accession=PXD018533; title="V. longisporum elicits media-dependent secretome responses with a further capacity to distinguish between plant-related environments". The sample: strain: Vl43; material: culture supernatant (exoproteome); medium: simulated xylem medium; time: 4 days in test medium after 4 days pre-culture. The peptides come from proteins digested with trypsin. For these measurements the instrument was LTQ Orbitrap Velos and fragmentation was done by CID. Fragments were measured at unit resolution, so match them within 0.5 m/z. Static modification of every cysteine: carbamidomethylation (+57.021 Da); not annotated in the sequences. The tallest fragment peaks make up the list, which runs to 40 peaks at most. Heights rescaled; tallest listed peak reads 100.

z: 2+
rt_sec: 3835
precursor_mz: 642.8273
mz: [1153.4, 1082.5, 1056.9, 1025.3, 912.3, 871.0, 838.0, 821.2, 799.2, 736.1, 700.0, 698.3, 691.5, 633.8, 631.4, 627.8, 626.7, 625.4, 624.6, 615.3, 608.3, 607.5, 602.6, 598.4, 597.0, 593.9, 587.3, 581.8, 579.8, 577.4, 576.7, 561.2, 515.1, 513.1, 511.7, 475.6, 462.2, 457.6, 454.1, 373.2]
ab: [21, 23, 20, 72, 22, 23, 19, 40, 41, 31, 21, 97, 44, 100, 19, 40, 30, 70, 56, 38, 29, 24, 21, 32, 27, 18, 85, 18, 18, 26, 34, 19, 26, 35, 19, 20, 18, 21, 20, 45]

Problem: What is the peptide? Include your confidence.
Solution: DGYQYATILGAL
Conf.: very high

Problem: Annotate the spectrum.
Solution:
373.2 → y4
587.3 → y6
633.8 → precursor-H2O++
698.3 → b6
799.2 → b7
821.2 → y8
912.3 → b8
1025.3 → b9
1082.5 → b10
1153.4 → b11